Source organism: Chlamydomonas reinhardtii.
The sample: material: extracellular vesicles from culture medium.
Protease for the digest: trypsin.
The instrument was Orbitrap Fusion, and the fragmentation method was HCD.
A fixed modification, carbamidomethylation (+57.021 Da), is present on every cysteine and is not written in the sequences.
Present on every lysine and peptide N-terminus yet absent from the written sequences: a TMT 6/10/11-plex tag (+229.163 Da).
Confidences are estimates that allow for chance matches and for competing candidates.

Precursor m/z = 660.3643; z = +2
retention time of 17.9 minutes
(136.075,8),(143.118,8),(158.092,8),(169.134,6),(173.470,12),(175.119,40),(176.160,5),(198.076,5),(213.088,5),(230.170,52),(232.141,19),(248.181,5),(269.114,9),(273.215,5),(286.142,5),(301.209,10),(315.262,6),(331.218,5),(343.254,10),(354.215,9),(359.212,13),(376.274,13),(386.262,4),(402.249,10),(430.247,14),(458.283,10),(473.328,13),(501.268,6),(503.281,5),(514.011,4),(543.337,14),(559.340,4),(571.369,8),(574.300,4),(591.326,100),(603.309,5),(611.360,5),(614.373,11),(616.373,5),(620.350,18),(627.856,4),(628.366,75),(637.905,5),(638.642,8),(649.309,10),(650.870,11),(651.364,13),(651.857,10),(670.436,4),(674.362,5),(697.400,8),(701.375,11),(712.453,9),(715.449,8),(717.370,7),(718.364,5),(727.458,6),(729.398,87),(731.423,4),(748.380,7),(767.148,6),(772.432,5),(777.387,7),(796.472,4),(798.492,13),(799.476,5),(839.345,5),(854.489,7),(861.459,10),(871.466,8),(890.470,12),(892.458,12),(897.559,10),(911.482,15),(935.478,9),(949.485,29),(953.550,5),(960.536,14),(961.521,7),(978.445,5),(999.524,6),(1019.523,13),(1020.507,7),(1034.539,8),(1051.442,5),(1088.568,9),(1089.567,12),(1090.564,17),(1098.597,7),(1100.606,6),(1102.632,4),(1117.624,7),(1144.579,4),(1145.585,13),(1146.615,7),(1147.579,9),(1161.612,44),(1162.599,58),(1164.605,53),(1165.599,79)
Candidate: AELADYGPVR
Posterior probability: 99%
Molecular formula: C56[13C]4H95N14[15N]O18 | Theoretical neutral mass: 1318.7084 Da | Intensity explained: 36% | Protein match: proline--tRNA ligase (CHLRE_09g406200v5, A0A2K3DFA0) | Position in protein: 103-112 | Organism: Chlamydomonas reinhardtii | Neutral mass: 1318.714 Da | Order not fixed by the main ion series: P8-V9
What each peak is: 136.08 [imm(Y)]; 158.09 [y1-NH3]; 175.12 [y1]; 230.17 [tag ion]; 273.22 [a1]; 301.21 [b1]; 354.22 [y3-NH3]; 402.25 [a2]; 430.25 [b2]; 543.34 [b3]; 574.30 [y5-NH3]; 591.33 [y5]; 614.37 [b4]; 651.36 [precursor-H2O²⁺]; 651.86 [precursor-NH3²⁺]; 729.40 [b5]; 777.39 [y7]; 890.47 [y8]; 892.46 [b6]; 949.49 [b7]; 1019.52 [y9]; 1145.59 [b9]